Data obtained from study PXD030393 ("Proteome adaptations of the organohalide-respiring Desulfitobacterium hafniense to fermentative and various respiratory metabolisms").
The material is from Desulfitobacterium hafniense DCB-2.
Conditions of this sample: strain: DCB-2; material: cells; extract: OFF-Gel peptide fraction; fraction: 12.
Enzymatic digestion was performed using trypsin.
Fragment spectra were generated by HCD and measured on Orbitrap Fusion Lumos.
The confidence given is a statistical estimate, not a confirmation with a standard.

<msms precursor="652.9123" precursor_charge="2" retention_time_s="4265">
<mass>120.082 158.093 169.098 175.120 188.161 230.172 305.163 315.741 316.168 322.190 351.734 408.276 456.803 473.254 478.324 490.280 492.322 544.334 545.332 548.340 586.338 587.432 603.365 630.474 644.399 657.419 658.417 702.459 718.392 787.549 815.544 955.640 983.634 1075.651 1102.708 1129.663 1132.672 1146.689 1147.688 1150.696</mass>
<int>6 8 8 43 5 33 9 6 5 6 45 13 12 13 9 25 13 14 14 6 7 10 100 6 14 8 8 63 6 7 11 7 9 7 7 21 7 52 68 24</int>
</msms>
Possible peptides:
1) [TMT6plex]-K[TMT6plex]DLPAFR (99%)
PTMs: a TMT 6/10/11-plex tag on the N-terminus and a TMT 6/10/11-plex tag on K1
Intensity explained: 57%
Backbone bonds with an ion: 6 of 6
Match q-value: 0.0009
From protein: Large ribosomal subunit protein bL19 (rplS, B8FRL1)
Location: 14-20
Protein's organism: Desulfitobacterium hafniense
Measured neutral mass: 1303.810 Da
Peak annotations: 175.120 is y1, 322.190 is y2, 490.280 is y4, 603.365 is y5, 718.392 is y6, 587.432 is b1, 702.459 is b2, 815.544 is b3, 456.803 is b4++, 983.634 is b5, 492.322 is b5++, 158.093 is y1-NH3, 305.163 is y2-NH3, 473.254 is y4-NH3, 586.338 is y5-NH3, 787.549 is a3, 955.640 is a5, 644.399 is prec-NH3++, 169.098 is internal-PA, 316.168 is internal-PAF, 120.082 is immonium F, 230.172 is cleaved tag